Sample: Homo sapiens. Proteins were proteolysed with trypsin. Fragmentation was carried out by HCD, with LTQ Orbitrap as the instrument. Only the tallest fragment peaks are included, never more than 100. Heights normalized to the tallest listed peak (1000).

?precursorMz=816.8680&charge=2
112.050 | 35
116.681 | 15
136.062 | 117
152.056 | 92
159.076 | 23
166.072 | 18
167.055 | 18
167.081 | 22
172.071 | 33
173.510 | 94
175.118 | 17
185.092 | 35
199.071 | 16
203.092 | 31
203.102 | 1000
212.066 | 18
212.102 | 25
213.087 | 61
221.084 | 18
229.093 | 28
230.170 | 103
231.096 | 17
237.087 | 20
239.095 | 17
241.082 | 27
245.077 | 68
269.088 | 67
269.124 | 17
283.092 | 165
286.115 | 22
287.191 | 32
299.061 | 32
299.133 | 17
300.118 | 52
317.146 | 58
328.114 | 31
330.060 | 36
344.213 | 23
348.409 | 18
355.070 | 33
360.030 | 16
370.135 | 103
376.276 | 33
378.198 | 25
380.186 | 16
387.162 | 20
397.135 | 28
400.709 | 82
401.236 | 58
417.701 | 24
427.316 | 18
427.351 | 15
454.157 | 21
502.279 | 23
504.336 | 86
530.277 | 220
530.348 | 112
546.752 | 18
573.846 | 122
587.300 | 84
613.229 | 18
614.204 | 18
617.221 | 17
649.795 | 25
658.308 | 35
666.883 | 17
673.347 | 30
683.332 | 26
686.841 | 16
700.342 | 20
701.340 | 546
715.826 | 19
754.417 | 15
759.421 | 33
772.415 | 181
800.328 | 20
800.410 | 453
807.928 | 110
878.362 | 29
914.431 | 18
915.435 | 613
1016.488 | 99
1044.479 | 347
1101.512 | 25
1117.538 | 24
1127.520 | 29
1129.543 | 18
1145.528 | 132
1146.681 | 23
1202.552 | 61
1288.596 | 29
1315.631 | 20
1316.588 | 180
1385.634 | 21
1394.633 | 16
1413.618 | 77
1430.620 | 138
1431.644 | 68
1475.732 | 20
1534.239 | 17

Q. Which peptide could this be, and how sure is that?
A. (tmt)-GGGEGNVDETGNNPS
Assignment confidence: 0.99

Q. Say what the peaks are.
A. 203.102 [y(2)] | 317.146 [y(3)] | 287.191 [b(1)] | 344.213 [b(2)] | 401.236 [b(3)] | 530.277 [b(4)] | 587.300 [b(5)] | 701.340 [b(6)] | 800.410 [b(7)] | 915.435 [b(8)] | 1044.479 [b(9)] | 1145.528 [b(10)] | 1202.552 [b(11)] | 1316.588 [b(12)] | 185.092 [y(2)-H2O] | 299.133 [y(3)-H2O] | 300.118 [y(3)-NH3] | 683.332 [b(6)-H2O] | 1127.520 [b(10)-H2O] | 1413.618 [b(13)-NH3] | 502.279 [a(4)] | 673.347 [a(6)] | 772.415 [a(7)] | 1016.488 [a(9)] | 1117.538 [a(10)] | 1288.596 [a(12)] | 159.076 [internal TG] | 172.071 [internal GN] | 212.102 [internal NP] | 213.087 [internal ET-H2O] | 229.093 [internal NN] | 231.096 [internal ET] | 245.077 [internal DE] | 286.115 [internal GNN] | 387.162 [internal TGNN] | 230.170 [whole tag]

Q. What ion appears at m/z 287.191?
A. The ion b(1) accounts for m/z 287.191: the first residue (G), charge 1+.

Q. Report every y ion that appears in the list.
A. y2 and y3.

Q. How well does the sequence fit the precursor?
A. Using the theoretical m/z of 816.8686, one obtains an error of -0.7 ppm.